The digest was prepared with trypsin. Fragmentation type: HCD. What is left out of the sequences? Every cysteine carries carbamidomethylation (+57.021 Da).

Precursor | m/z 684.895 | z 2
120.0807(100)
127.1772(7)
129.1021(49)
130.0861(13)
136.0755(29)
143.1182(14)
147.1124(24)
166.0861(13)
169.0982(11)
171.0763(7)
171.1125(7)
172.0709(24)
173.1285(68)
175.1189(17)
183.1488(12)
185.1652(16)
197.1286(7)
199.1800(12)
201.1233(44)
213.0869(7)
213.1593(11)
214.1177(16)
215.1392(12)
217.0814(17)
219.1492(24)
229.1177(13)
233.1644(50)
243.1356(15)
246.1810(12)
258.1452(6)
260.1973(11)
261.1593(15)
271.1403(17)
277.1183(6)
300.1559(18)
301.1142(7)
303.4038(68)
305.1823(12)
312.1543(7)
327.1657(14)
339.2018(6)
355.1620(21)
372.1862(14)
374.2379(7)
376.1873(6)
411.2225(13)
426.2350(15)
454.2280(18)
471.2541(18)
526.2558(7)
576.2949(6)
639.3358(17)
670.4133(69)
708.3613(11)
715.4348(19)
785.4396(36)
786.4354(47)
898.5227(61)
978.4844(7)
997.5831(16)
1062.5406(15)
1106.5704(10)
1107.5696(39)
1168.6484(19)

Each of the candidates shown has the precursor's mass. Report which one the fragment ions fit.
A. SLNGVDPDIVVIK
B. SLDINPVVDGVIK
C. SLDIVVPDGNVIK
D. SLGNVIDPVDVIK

Option D. Matched b and y ions: 8 for A, 4 for B, 4 for C and 11 for D.

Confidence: very strong, 99%
Peak identities: {"670.4133": "y(6)", "173.1285": "a(2)", "898.5227": "y(8)", "129.1021": "y(1)-H2O", "201.1233": "b(2)", "785.4396": "y(7)", "147.1124": "y(1)", "355.1620": "b(4)-NH3", "1168.6484": "y(11)", "454.2280": "b(5)-NH3", "471.2541": "b(5)", "271.1403": "internal-GNV", "997.5831": "y(9)", "372.1862": "b(4)", "130.0861": "y(1)-NH3", "411.2225": "internal-PVDV", "260.1973": "y(2)", "312.1543": "internal-DPV", "258.1452": "b(3)"}